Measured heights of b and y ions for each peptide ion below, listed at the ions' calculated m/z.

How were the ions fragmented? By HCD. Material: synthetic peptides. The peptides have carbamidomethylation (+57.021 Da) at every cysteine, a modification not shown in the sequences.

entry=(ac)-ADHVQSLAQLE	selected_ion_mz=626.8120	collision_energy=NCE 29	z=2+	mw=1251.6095
# MZ, I, annotation
148.060, 0.480, y1
261.145, 1.000, y2
340.654, 0.050, b6 2+
366.141, 0.200, b3
389.203, 0.110, y3
397.196, 0.240, b7 2+
432.714, 0.440, b8 2+
460.240, 0.060, y4
465.209, 0.300, b4
496.743, 0.050, b9 2+
553.285, 0.130, b10 2+
593.268, 0.400, b5
660.356, 0.020, y6
680.300, 0.410, b6
793.384, 0.510, b7
864.421, 0.690, b8
992.480, 0.980, b9
1105.564, 0.060, b10
$$$$

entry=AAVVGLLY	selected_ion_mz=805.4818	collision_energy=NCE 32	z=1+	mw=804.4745
# MZ, I, annotation
143.081, 0.100, b2
182.081, 0.040, y1
242.150, 1.000, b3
295.165, 0.380, y2
341.218, 0.340, b4
398.240, 0.800, b5
408.249, 0.020, y3
465.271, 0.020, y4
511.324, 0.950, b6
564.339, 0.050, y5
624.408, 0.120, b7
663.408, 0.010, y6
$$$$

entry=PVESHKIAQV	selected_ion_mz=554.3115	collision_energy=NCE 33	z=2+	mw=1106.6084
# MZ, I, annotation
118.086, 0.080, y1
197.128, 1.000, b2
246.145, 0.220, y2
317.182, 0.120, y3
326.171, 0.360, b3
339.682, 0.140, b6 2+
391.730, 0.060, y7 2+
396.224, 0.100, b7 2+
413.203, 0.090, b4
431.743, 0.150, b8 2+
456.251, 0.140, y8 2+
495.772, 0.400, b9 2+
505.785, 0.230, y9 2+
550.262, 0.220, b5
558.361, 0.280, y5
678.357, 0.400, b6
695.420, 0.310, y6
782.452, 0.430, y7
791.441, 0.320, b7
862.478, 0.370, b8
911.495, 0.870, y8
990.537, 0.060, b9
1010.563, 0.270, y9
$$$$

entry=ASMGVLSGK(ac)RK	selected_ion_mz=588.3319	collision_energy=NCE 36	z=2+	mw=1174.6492
# MZ, I, annotation
147.113, 0.100, y1
159.076, 0.090, b2
303.214, 0.050, y2
309.190, 0.010, y5 2+
347.138, 0.230, b4
365.732, 0.110, y6 2+
415.266, 0.060, y7 2+
443.777, 0.200, y8 2+
446.207, 0.040, b5
473.319, 0.040, y3
509.297, 0.200, y9 2+
530.341, 0.230, y4
552.813, 0.150, y10 2+
617.373, 0.740, y5
730.457, 1.000, y6
829.525, 0.170, y7
886.547, 0.600, y8
1017.587, 0.150, y9
1104.619, 0.010, y10
$$$$

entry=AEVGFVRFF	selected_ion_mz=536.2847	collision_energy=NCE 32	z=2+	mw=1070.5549
# MZ, I, annotation
166.086, 0.050, y1
201.087, 0.550, b2
300.155, 0.030, b3
313.155, 0.020, y2
357.177, 0.020, b4
358.200, 0.020, y5 2+
436.245, 0.020, y7 2+
469.256, 0.090, y3
568.324, 0.190, y4
715.393, 0.190, y5
759.415, 0.030, b7
772.414, 1.000, y6
871.482, 0.580, y7
1000.525, 0.020, y8
$$$$

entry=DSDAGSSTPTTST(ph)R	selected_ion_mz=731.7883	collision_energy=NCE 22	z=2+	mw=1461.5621
# MZ, I, annotation
175.119, 0.030, y1
203.066, 0.040, b2
318.093, 0.260, b3
356.133, 0.030, y2
389.130, 0.270, b4
443.165, 0.070, y3
446.152, 0.200, b5
533.184, 0.230, b6
544.213, 0.080, y4
573.245, 0.130, y11 2+
620.216, 0.130, b7
630.759, 0.120, y12 2+
645.260, 0.040, y5
721.263, 0.300, b8
742.313, 1.000, y6
843.361, 0.310, y7
930.393, 0.470, y8
1017.425, 0.270, y9
1074.446, 0.560, y10
1145.483, 0.110, y11
$$$$

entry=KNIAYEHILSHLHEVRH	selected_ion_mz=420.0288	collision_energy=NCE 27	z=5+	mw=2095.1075
# MZ, I, annotation
156.077, 0.290, y1
206.127, 0.350, y3 2+
243.145, 0.120, b2
264.149, 0.050, y6 3+
270.648, 0.120, y4 2+
309.835, 0.040, y7 3+
312.178, 0.080, y2
339.178, 0.310, y5 2+
356.229, 0.500, b3
376.540, 0.040, y9 3+
395.720, 0.280, y6 2+
411.246, 0.170, y3
414.235, 0.220, y10 3+
427.266, 0.160, b4
428.719, 0.140, b7 2+
436.235, 0.060, b11 3+
459.921, 0.700, y11 3+
464.249, 0.150, y7 2+
485.261, 0.060, b8 2+
502.936, 0.200, y12 3+
507.765, 0.190, y8 2+
519.616, 0.030, b13 3+
540.289, 0.290, y4
557.290, 1.000, y13 3+
562.630, 0.060, b14 3+
564.307, 0.340, y9 2+
580.969, 0.810, y14 3+
585.319, 0.030, b10 2+
590.330, 0.110, b5
618.664, 0.030, y15 3+
620.849, 0.300, y10 2+
653.849, 0.030, b11 2+
677.348, 0.190, y5
689.379, 0.160, y11 2+
710.391, 0.040, b12 2+
719.372, 0.030, b6
753.900, 0.090, y12 2+
790.432, 0.060, y6
835.432, 0.020, y13 2+
856.431, 0.030, b7
$$$$

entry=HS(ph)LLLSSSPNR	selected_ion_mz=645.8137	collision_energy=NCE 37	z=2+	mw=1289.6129
# MZ, I, annotation
175.119, 0.410, y1
305.065, 0.380, b2
386.215, 0.200, y3
418.149, 0.130, b3
473.247, 0.150, y4
531.233, 0.150, b4
560.279, 0.250, y5
644.317, 0.020, b5
647.311, 0.930, y6
760.395, 1.000, y7
873.479, 0.720, y8
986.563, 0.620, y9
1153.561, 0.070, y10
$$$$

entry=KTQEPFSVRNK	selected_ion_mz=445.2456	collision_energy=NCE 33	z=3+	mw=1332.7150
# MZ, I, annotation
147.113, 0.080, y1
230.150, 0.030, b2
244.129, 0.080, b4 2+
258.666, 0.020, y4 2+
261.156, 0.030, y2
292.656, 0.010, b5 2+
302.182, 0.060, y5 2+
358.208, 0.070, b3
375.716, 0.030, y6 2+
417.257, 0.140, y3
424.243, 0.260, y7 2+
487.251, 0.450, b4
488.764, 0.020, y8 2+
516.325, 0.220, y4
552.793, 0.030, y9 2+
584.304, 0.130, b5
594.312, 0.050, b10 2+
603.357, 1.000, y5
731.372, 0.040, b6
750.426, 0.350, y6
847.478, 0.620, y7
976.521, 0.130, y8
$$$$

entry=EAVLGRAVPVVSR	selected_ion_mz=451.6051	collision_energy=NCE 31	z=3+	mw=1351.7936
# MZ, I, annotation
175.119, 0.100, y1
201.087, 0.110, b2
262.151, 0.050, y2
279.174, 0.310, y5 2+
300.155, 0.020, b3
361.219, 0.310, y3
442.277, 0.010, y8 2+
460.288, 0.210, y4
470.788, 0.420, y9 2+
527.330, 0.540, y10 2+
557.341, 1.000, y5
576.864, 0.430, y11 2+
612.383, 0.100, y12 2+
656.409, 0.020, y6
697.399, 0.050, b7
727.446, 0.050, y7
796.468, 0.030, b8
$$$$

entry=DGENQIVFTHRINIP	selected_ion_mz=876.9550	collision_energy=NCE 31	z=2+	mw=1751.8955
# MZ, I, annotation
173.056, 0.040, b2
302.098, 0.130, b3
416.141, 0.170, b4
544.200, 0.340, b5
548.817, 0.060, y9 2+
605.359, 0.040, y10 2+
612.383, 0.190, y5
657.284, 0.160, b6
726.410, 0.100, y12 2+
749.442, 0.320, y6
756.352, 0.060, b7
790.931, 0.030, y13 2+
819.442, 0.060, y14 2+
850.489, 0.440, y7
997.558, 0.850, y8
1096.626, 1.000, y9
1141.527, 0.050, b10
1209.710, 0.370, y10
1337.769, 0.080, y11
1451.812, 0.030, y12
$$$$

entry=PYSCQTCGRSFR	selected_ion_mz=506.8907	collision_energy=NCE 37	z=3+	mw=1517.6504
# MZ, I, annotation
175.119, 0.220, y1
261.123, 0.070, b2
322.187, 0.040, y2
348.155, 0.010, b3
391.690, 0.030, y6 2+
409.219, 0.090, y3
442.214, 0.040, y7 2+
506.243, 0.080, y8 2+
586.258, 0.190, y9 2+
629.774, 1.000, y10 2+
711.306, 0.740, y11 2+
$$$$

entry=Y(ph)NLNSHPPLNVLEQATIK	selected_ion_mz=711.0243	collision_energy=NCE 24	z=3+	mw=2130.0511
# MZ, I, annotation
147.113, 0.160, y1
260.197, 0.050, y2
358.080, 0.630, b2
401.737, 0.070, y7 2+
451.271, 0.080, y8 2+
471.164, 0.300, b3
558.747, 0.080, b9 2+
560.340, 0.100, y5
615.769, 0.230, b10 2+
661.888, 0.390, y12 2+
665.303, 0.520, b11 2+
689.383, 0.940, y6
730.417, 0.070, y13 2+
773.933, 0.240, y14 2+
802.467, 1.000, y7
809.298, 0.080, b6
830.954, 0.800, y15 2+
887.497, 0.830, y16 2+
901.535, 0.190, y8
1015.578, 0.100, y9
1116.487, 0.090, b9
1230.530, 0.080, b10
1322.768, 0.080, y12
1329.599, 0.080, b11
$$$$